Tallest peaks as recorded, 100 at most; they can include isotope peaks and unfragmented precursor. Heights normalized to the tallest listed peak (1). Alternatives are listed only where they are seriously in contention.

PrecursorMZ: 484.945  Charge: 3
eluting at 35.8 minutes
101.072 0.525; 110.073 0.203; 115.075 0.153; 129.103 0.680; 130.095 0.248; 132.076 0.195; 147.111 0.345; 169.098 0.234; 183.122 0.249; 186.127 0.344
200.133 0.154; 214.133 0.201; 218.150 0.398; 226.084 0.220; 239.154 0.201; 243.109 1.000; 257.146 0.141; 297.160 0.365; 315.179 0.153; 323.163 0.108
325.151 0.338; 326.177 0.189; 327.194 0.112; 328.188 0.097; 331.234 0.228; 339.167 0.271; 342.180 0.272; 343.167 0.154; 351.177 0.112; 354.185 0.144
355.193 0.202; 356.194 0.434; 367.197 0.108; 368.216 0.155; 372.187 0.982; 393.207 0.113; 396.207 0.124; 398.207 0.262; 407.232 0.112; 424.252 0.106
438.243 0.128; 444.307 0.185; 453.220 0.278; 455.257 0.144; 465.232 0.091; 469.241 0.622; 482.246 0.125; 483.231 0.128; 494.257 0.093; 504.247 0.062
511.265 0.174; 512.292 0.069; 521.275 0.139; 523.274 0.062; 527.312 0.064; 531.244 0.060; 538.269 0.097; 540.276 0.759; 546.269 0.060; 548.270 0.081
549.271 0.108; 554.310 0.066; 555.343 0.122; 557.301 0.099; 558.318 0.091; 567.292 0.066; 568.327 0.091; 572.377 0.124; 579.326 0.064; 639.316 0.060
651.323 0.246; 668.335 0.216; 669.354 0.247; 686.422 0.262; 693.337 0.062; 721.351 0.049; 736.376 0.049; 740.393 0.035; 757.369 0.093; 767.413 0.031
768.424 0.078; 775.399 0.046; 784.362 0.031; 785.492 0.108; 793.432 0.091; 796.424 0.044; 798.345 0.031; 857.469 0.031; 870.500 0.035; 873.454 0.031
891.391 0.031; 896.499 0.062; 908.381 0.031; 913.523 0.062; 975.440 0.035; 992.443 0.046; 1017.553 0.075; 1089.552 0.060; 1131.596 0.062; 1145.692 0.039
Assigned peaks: [(101.07, "imm(Q)"), (129.10, "y1-H2O"), (147.11, "y1"), (169.10, "b2-NH3"), (186.13, "b2"), (218.15, "y2"), (239.15, "b3-H2O"), (331.23, "y3"), (342.18, "QVN internal"), (354.19, "b4-H2O"), (356.19, "NQL internal"), (372.19, "b4"), (469.24, "b5"), (540.28, "b6"), (555.34, "y5-NH3"), (572.38, "y5"), (651.32, "b7-NH3"), (668.34, "b7"), (686.42, "y6"), (767.41, "b8"), (785.49, "y7")]
ID: GKADPAQVNQLIAK
Conf.: 99%
Mods: none | Intensity explained: 42% | Cleavages seen: 10 of 13 | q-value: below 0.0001 | Source protein: Aspartyl/glutamyl-tRNA(Asn/Gln) amidotransferase subunit B (gatB, Q8NR05) | Protein positions: 477-490 | Species: Corynebacterium glutamicum

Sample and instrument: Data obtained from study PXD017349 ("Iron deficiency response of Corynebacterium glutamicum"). The biological source of the sample is Corynebacterium glutamicum ATCC 13032. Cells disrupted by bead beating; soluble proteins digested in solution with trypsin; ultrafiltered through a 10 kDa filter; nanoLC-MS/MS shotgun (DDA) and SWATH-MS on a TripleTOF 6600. The sample: strain: ATCC 13032; genotype: wild type; material: cells; medium: glucose minimal medium; time: late exponential phase; treatment: regular iron; dose: 36 µM iron. Enzyme: trypsin. The instrument was TripleTOF 6600.